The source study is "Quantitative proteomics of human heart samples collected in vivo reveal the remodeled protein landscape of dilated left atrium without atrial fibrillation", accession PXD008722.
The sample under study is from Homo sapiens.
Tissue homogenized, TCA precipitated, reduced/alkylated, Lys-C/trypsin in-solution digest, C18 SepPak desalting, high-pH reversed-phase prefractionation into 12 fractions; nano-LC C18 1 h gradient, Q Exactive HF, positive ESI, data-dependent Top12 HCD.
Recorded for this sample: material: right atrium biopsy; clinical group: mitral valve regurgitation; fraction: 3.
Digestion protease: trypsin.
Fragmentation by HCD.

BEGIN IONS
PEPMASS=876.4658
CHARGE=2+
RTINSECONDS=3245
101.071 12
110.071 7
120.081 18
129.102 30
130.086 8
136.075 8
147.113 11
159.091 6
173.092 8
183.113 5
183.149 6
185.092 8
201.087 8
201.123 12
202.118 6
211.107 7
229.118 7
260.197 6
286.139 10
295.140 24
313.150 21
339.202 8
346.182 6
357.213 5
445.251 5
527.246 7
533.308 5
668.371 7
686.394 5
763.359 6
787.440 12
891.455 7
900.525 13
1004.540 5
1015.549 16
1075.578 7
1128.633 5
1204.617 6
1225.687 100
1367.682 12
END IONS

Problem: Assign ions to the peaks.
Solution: y11 at 1225.69 | int(PSQ-H2O) at 295.14 | int(PSQ) at 313.15 | y9 at 1015.55 | y8 at 900.53 | y7 at 787.44 | immonium Q at 101.07 | int(QPI) at 339.20 | b5 at 527.25 | y12-H2O^2 at 668.37 | y3 at 346.18 | y10 at 1128.63 | y6 at 686.39 | y4 at 445.25

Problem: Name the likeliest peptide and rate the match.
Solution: VDPSQPIDLTQLVNGR
Match confidence: firm
Likely interfering peptide: EVGVYEALKDDSWLK (2+), giving y1 at 147.11 | b2 at 229.12 | y2 at 260.20 | b3 at 286.14 | y4 at 533.31 | y6 at 763.36 | y7 at 891.46 | y8 at 1004.54 | y9 at 1075.58 | y10 at 1204.62 | y11 at 1367.68